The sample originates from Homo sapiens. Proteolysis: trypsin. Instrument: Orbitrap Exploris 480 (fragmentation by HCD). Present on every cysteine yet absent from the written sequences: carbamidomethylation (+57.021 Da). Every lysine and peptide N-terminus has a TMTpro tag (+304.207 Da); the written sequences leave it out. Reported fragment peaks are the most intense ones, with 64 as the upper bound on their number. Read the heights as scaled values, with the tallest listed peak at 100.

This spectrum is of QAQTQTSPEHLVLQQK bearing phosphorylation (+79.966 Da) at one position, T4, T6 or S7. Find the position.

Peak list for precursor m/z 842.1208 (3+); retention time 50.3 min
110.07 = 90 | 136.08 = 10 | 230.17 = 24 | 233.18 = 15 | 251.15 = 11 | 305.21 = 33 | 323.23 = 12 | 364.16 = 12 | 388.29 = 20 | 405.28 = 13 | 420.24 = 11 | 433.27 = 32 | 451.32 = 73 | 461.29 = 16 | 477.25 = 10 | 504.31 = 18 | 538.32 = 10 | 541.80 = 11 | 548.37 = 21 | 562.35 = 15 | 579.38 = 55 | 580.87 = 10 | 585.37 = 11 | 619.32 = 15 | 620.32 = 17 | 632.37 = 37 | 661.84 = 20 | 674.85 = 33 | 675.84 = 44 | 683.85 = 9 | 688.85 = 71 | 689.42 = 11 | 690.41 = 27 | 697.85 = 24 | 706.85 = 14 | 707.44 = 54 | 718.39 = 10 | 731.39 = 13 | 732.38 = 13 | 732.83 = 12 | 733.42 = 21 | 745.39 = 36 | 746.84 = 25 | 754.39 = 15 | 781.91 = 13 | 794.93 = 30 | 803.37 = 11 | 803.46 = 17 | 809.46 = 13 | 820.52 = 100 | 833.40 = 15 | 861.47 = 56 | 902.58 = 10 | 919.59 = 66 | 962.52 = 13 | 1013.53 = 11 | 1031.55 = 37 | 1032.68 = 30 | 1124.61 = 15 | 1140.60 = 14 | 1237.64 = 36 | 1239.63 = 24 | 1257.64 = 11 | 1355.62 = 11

Agreement with y10 2+ at 781.91 and b6 at 962.52 is found for S7 but not for T6. Take y10 2+ at 781.91, b5 at 861.47 and b6 at 962.52: this evidence fits S7 and not T4. site: S7 | peptide: QAQTQTS[Phospho]PEHLVLQQK.

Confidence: 0.99
Peaks accounted for: 110.07 (imm. H), 251.15 (internal-HL), 305.21 (cleaved tag), 364.16 (internal-PEH), 405.28 (a1), 433.27 (b1), 451.32 (y1), 477.25 (internal-PEHL), 504.31 (b2), 562.35 (y2-NH3), 579.38 (y2), 585.37 (y7 2+), 632.37 (b3), 689.42 (y9-H2O 2+), 690.41 (y3-NH3), 697.85 (b10-H3PO4 2+), 707.44 (y3), 733.42 (b4), 746.84 (b10 2+), 754.39 (b11-H3PO4 2+), 781.91 (y10 2+), 809.46 (prec-H3PO4 3+), 820.52 (y4), 861.47 (b5), 919.59 (y5), 962.52 (b6), 1031.55 (b7-H3PO4), 1032.68 (y6), 1257.64 (b9-H3PO4), 1355.62 (b9)